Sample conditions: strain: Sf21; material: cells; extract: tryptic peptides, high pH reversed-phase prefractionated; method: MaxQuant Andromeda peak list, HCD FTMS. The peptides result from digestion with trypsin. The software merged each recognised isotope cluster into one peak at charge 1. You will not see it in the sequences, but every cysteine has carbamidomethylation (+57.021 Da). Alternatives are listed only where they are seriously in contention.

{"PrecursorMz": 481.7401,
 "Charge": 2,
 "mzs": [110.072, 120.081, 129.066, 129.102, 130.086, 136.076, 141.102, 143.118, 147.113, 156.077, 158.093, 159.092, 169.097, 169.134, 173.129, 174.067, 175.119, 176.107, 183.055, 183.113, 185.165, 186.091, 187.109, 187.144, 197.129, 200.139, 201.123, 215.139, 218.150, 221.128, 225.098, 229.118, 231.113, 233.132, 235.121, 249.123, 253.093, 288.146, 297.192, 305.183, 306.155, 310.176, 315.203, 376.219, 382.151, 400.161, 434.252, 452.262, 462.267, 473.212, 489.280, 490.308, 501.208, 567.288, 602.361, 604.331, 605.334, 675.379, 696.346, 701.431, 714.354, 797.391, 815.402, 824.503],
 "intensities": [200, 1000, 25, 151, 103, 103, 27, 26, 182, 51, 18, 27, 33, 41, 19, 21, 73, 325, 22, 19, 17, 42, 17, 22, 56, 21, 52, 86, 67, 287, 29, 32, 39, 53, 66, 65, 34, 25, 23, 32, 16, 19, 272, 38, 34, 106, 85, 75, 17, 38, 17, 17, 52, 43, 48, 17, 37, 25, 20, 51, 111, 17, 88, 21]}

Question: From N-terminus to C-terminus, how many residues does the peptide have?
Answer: 8 amino acid residues.

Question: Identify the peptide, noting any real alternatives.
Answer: FTFDHPAK
ID confidence: 99%
Alternatives: none close

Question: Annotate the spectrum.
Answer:
120.081: immonium F
221.128: a2
315.203: y3
110.072: immonium H
147.113: y1
129.102: y1-H2O
714.354: y6
400.161: internal FDH
130.086: y1-NH3
815.402: y7
434.252: y4-H2O
452.262: y4
218.150: y2
235.121: internal HP
249.123: b2
201.123: y2-NH3
501.208: internal TFDH
567.288: y5
231.113: b2-H2O
253.093: internal DH
169.097: internal PA
225.098: internal DH-CO
141.102: internal PA-CO
297.192: y3-H2O
200.139: y2-H2O
696.346: y6-H2O
797.391: y7-H2O
306.155: internal HPA

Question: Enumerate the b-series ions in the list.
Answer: b2.

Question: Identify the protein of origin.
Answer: Protein arginine N-methyltransferase (LOC118262389, A0A9R0CUD5, Spodoptera frugiperda), residues 524 to 531 (shared; other genes: 1).

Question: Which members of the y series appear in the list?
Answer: y1, y2, y3, y4, y5, y6 and y7.